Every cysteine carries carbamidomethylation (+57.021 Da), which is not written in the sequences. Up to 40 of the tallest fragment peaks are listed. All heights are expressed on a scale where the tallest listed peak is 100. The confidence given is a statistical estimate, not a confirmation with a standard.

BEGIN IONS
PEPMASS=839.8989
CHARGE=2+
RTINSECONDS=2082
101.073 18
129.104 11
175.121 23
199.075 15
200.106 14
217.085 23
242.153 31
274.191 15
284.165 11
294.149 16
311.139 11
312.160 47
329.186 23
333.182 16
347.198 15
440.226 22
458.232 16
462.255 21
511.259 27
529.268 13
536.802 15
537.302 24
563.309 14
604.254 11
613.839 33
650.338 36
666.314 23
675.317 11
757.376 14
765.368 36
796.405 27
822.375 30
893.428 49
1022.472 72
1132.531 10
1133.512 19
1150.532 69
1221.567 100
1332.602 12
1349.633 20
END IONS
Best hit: ESIQAQEQDSTGMVR
Confidence: very high, 99%
Competing matches: none
Error: +12.2 ppm | Matched intensity: 75% | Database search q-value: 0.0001 | Measured neutral mass: 1677.783 Da | Stretches of unproven order: E1-S2, G12-M13
Interpreted peaks:
  101.073 imm Q
  175.121 y1
  199.075 b2-18
  200.106 internal-QA
  217.085 b2
  242.153 internal-IQ
  274.191 y2
  312.160 b3-18
  329.186 internal-SIQ
  458.232 b4
  462.255 y4
  511.259 b5-18
  529.268 b5
  563.309 y5
  650.338 y6
  666.314 y12-18^2
  675.317 y12^2
  765.368 y7
  893.428 y8
  1022.472 y9
  1132.531 y10-18
  1133.512 y10-17
  1150.532 y10
  1221.567 y11
  1332.602 y12-17
  1349.633 y12

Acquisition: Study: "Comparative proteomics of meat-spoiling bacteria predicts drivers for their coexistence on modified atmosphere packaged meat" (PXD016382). Digestion of the proteins employed trypsin. Note that the data were acquired on Q Exactive HF-X with HCD fragmentation.